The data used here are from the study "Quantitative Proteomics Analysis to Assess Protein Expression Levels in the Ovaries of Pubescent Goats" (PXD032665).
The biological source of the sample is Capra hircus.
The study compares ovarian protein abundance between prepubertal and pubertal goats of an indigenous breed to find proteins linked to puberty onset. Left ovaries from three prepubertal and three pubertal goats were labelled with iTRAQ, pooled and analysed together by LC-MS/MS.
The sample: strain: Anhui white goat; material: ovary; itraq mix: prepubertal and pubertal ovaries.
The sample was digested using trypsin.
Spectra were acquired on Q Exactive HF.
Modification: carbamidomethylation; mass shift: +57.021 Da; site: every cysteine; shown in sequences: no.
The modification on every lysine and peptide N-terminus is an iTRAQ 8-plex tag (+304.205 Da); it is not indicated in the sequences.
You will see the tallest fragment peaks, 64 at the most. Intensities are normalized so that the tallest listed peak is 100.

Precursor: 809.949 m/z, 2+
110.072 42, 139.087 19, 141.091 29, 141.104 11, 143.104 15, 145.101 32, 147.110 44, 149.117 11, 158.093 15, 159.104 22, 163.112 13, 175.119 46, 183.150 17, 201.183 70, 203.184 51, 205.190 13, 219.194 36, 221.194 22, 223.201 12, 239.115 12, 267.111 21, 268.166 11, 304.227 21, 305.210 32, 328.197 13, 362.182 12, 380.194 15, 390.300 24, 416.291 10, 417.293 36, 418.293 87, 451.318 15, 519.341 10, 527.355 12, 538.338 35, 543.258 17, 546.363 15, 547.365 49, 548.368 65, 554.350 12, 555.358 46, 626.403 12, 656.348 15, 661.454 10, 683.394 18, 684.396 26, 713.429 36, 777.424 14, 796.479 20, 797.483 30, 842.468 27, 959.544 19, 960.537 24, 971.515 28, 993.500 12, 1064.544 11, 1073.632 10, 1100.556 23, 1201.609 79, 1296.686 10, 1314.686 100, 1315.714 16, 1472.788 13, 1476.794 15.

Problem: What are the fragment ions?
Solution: b1 at 418.293; y11 at 1201.609; y1 at 175.119; y5 at 555.358; y7 at 713.429; y5-NH3 at 538.338; intact tag at 305.210; y9 at 971.515; y8 at 842.468; a1 at 390.300; y10 at 1100.556; y1-NH3 at 158.093; b4 at 777.424; y3-NH3 at 328.197; y6 at 626.403; b6 at 993.500; b7 at 1064.544; internal PIG at 268.166; b2 at 519.341

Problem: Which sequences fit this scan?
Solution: LTEEESAPIGIR
Match probability: 99%

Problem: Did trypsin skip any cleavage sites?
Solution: None present.

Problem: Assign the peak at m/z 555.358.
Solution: That's y5 at m/z 555.358, in other words the last 5 residues (PIGIR), charge 1+.

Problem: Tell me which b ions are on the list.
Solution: b1, b2, b4, b6 and b7.